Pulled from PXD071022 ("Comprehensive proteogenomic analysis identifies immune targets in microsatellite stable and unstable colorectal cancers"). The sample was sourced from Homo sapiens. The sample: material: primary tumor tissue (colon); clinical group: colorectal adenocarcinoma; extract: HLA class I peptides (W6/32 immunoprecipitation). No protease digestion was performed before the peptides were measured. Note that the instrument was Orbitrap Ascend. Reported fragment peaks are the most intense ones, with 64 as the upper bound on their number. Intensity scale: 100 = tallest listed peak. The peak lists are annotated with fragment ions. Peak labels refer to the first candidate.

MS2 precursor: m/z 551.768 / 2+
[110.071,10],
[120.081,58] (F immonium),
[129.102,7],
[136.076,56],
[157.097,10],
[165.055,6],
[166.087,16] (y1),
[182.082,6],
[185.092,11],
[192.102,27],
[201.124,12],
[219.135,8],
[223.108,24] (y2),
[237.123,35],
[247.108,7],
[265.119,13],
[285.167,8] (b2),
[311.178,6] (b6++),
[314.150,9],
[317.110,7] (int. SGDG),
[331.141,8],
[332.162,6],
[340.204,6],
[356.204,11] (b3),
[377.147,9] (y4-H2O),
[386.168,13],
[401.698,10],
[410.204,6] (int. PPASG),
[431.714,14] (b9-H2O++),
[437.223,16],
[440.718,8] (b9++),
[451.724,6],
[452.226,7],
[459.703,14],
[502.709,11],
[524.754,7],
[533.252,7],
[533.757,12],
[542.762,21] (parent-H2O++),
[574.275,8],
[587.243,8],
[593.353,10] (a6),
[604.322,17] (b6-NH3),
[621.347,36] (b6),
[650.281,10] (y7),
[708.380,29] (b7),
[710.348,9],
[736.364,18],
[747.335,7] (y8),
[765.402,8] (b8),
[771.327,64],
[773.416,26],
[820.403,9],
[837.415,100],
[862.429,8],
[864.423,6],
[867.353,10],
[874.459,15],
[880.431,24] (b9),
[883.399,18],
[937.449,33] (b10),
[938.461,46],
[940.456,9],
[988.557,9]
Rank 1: QRAPPASGDGF
Confidence: 99%
Other possibilities: none close
Chemical formula: C47H71N15O16
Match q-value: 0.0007
Source protein: Trafficking protein particle complex subunit 12 (TRAPPC12, Q8WVT3)
Position in protein: 165-175
Protein's organism: Homo sapiens
Observed mass: 1101.521 Da
Order taken from the database: Q1-R2, P5-A6
Apparently also in the isolation window: YTTDRVM[Oxidation]TV, charge 2, m/z 551.27; its peaks: 219.14: y2, 265.12: b2, 736.36: b6, 837.42: y7, 883.40: b7, 938.46: y8